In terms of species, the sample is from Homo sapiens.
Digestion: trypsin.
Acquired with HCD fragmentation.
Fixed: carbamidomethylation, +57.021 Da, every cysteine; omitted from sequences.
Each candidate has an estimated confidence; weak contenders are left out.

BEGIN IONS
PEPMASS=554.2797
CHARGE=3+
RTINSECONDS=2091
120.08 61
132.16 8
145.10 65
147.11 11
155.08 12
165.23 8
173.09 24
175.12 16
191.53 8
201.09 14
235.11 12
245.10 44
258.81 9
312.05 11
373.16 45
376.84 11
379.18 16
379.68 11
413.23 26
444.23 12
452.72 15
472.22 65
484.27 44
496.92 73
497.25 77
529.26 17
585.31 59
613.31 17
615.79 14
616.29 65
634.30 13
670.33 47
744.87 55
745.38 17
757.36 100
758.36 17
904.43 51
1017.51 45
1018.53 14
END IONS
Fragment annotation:
mz,ion
175.12,y1 +R
413.23,y3 +TH
484.27,y4 +A
613.31,y5 +E
670.33,y6 +G
757.36,y7 +S
379.18,y7²⁺
904.43,y8 +F
452.72,y8²⁺
1017.51,y9 +L
744.87,y13²⁺
496.92,y13³⁺
173.09,b2 +TA
155.08,b2-H2O
145.10,a2
201.09,int. EA
235.11,int. FS
245.10,int. PM(ox)
373.16,int. PM(ox)Q
472.22,int. PM(ox)QV
585.31,int. PM(ox)QVL
120.08,imm(F)
Peptide: TAPM(ox)QVLFSGEATHR - near certain, 99%
Calculated monoisotopic mass: 1659.8039 Da; Share of listed intensity explained: 74%; Bonds covered: 9 of 14; Organism: Homo sapiens; Neutral mass: 1659.817 Da